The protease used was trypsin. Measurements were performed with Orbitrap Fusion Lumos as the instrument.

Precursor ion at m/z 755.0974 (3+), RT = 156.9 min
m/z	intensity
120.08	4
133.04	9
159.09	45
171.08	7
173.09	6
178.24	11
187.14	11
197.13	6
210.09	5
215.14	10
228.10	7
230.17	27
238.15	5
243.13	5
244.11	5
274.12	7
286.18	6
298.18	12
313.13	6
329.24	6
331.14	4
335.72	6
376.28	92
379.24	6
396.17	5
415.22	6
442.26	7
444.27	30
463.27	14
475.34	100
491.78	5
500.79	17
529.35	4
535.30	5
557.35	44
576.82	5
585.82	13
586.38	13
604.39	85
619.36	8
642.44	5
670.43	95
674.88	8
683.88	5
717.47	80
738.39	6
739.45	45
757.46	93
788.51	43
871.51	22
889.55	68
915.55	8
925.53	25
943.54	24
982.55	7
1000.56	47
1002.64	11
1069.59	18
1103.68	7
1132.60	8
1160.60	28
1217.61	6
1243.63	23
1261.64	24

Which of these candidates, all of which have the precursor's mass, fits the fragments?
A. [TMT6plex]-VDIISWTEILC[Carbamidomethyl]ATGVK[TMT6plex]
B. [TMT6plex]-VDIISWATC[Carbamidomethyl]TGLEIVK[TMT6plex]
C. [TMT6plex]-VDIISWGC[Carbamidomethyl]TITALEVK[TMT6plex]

C

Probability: 99%
Annotated peaks:
133.04 → immonium C(cam)
159.09 → immonium W
173.09 → int(TA)
187.14 → int(TI-CO)
197.13 → int(TI-H2O)
215.14 → int(TI)
230.17 → tag ion
243.13 → int(LE)
244.11 → int(WG)
274.12 → int(SW)
286.18 → int(ITA)
313.13 → int(SWG-H2O)
329.24 → b1
331.14 → int(SWG)
376.28 → y1
415.22 → int(TALE)
444.27 → b2
475.34 → y2
529.35 → a3
557.35 → b3
586.38 → y3-H2O
604.39 → y3
642.44 → a4
670.43 → b4
717.47 → y4
739.45 → b5-H2O
757.46 → b5
788.51 → y5
889.55 → y6
915.55 → a6
925.53 → b6-H2O
943.54 → b6
982.55 → b7-H2O
1000.56 → b7
1002.64 → y7
1103.68 → y8
1132.60 → a8
1160.60 → b8
1243.63 → b9-H2O
1261.64 → b9